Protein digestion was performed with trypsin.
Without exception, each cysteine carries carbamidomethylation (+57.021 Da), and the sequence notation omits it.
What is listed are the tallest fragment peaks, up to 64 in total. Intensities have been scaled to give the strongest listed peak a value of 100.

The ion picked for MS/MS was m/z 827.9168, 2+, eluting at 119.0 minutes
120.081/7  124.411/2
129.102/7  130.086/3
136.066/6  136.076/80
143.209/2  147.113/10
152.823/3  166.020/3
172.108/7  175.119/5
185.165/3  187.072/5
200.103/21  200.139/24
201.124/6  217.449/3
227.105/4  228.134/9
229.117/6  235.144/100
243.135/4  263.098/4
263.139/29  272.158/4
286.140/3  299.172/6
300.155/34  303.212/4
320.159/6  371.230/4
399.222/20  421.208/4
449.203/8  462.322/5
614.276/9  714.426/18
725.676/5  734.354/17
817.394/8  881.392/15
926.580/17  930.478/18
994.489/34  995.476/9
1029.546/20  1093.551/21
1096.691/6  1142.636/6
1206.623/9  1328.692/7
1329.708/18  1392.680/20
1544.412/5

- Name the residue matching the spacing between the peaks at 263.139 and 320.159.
  A gap of 57.020 fits glycine (G), residue mass 57.021.

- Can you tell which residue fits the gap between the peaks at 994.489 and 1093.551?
  The interval measures 99.062 and matches valine (V), residue mass 99.068.

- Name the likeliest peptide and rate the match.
  YVGELVLM(ox)SEEELK
Match confidence: near certain

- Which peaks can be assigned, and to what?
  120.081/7[unassigned]  124.411/2[unassigned]
129.102/7[y1-H2O]  130.086/3[y1-NH3]
136.066/6[unassigned]  136.076/80[imm. Y]
143.209/2[unassigned]  147.113/10[y1]
152.823/3[unassigned]  166.020/3[unassigned]
172.108/7[unassigned]  175.119/5[unassigned]
185.165/3[unassigned]  187.072/5[internal GE]
200.103/21[unassigned]  200.139/24[unassigned]
201.124/6[unassigned]  217.449/3[unassigned]
227.105/4[unassigned]  228.134/9[unassigned]
229.117/6[unassigned]  235.144/100[a2]
243.135/4[internal EL]  263.098/4[unassigned]
263.139/29[b2]  272.158/4[unassigned]
286.140/3[internal VGE]  299.172/6[unassigned]
300.155/34[internal GEL]  303.212/4[unassigned]
320.159/6[b3]  371.230/4[y3-H2O]
399.222/20[internal VGEL]  421.208/4[a4]
449.203/8[b4]  462.322/5[unassigned]
614.276/9[unassigned]  714.426/18[unassigned]
725.676/5[unassigned]  734.354/17[y6]
817.394/8[y7-CH4SO]  881.392/15[y7]
926.580/17[unassigned]  930.478/18[y8-CH4SO]
994.489/34[y8]  995.476/9[unassigned]
1029.546/20[y9-CH4SO]  1093.551/21[y9]
1096.691/6[unassigned]  1142.636/6[y10-CH4SO]
1206.623/9[y10]  1328.692/7[y12-CH4SO]
1329.708/18[unassigned]  1392.680/20[y12]
1544.412/5[unassigned]